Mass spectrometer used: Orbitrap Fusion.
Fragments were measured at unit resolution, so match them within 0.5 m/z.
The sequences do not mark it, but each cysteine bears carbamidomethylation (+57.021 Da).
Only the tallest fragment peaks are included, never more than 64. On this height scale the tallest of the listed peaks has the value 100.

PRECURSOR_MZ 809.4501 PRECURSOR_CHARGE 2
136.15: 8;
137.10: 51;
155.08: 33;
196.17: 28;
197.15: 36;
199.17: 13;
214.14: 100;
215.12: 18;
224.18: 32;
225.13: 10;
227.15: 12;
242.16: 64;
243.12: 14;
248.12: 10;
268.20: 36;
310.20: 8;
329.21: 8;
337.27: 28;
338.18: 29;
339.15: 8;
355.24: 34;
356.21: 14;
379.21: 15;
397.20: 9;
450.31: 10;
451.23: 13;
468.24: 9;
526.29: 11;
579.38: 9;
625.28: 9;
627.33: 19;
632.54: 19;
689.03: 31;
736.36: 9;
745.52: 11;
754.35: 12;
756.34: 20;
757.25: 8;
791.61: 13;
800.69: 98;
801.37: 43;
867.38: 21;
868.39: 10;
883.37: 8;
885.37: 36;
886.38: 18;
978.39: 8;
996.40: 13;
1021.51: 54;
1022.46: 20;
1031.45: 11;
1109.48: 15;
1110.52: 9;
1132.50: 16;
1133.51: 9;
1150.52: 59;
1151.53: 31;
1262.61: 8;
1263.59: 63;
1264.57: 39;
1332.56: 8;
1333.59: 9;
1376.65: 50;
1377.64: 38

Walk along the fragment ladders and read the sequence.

Neutral precursor mass: 1616.886 Da, from m/z 809.4501 at charge 2+.

y-ion ladder, read starting at the C-terminus, from H2O plus a proton (19.018):
y(n) 155.08: +136.06 = a gap of unknown composition
y(n) 268.20: +113.12 = L/I
y(n) 397.20: +129.00 = E
y(n) 526.29: +129.09 = E
y(n) 627.33: +101.04 = T
y(n) 756.34: +129.01 = E
y(n) 885.37: +129.03 = E
y(n) 1021.51: +136.14 = a gap of unknown composition
y(n) 1150.52: +129.01 = E
y(n) 1263.59: +113.07 = L/I
y(n) 1376.65: +113.06 = L/I
What remains between the final y ion and the whole peptide (MH+)? 241.24 = possibly K/Q + L/I

Start at 1.007 (a proton) and follow the b series from the N-terminus:
b2 242.16: +241.15 = possibly K/Q + L/I
b3 355.24: +113.08 = L/I
b4 468.24: +113.00 = L/I

What the steps support is [gap 241.15]LLE[gap 136.14]EETEEL[gap 136.06]; they leave the rest open. I and L are not distinguished.

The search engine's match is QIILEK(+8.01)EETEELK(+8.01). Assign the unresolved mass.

Gap 241.15 -> QI (241.143)
Gap 136.14 -> K(+8.01) (136.109)
Gap 136.06 -> K(+8.01) (136.109)
Total: 1616.884 Da calculated, 1616.886 Da from the precursor.

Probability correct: 0.99
Labelled peaks: {"y1 +K(+8.01)": 155.08, "y2 +L": 268.20, "y3 +E": 397.20, "y4 +E": 526.29, "y5 +T": 627.33, "y6 +E": 756.34, "y7 +E": 885.37, "y8 +K(+8.01)": 1021.51, "y9 +E": 1150.52, "y10 +L": 1263.59, "y10++": 632.54, "y11 +I": 1376.65, "y11++": 689.03, "y12++ +I": 745.52, "b2 +QI": 242.16, "b3 +I": 355.24, "b4 +L": 468.24, "y1-H2O": 137.10, "y3-H2O": 379.21, "y7-H2O": 867.38, "y9-H2O": 1132.50, "y12-H2O++": 736.36, "b2-H2O": 224.18, "b3-H2O": 337.27, "b3-NH3": 338.18, "b4-H2O": 450.31, "b4-NH3": 451.23, "b5-H2O": 579.38, "b11-H2O": 1332.56, "b11-NH3": 1333.59, "a2": 214.14, "p-H2O++": 800.69, "p-NH3++": 801.37, "y6 M+1": 757.25, "y7 M+1": 886.38, "y8 M+1": 1022.46, "y9 M+1": 1151.53, "y10 M+1": 1264.57, "y11 M+1": 1377.64}